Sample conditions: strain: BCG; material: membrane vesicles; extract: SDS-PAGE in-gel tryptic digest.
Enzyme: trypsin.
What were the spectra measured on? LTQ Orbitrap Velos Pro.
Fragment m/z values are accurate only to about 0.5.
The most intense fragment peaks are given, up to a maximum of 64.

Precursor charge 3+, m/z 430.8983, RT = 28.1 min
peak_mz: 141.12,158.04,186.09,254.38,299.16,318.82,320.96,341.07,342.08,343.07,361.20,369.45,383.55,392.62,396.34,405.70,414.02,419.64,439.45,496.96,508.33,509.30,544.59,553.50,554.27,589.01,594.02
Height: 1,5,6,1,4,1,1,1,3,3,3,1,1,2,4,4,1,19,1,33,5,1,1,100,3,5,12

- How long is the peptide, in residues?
  11 residues in total.

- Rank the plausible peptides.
  NALDKLQFADR
Assignment confidence: 0.99
Other possibilities: none in contention

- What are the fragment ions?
  m/z 361.20: y3
m/z 508.33: y4
m/z 496.96: y8(2+)
m/z 553.50: y9(2+)
m/z 589.01: y10(2+)
m/z 186.09: b2
m/z 299.16: b3
m/z 509.30: y4 iso1

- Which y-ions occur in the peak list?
  y3, y4, y8, y9 and y10.

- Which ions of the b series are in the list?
  b2 and b3.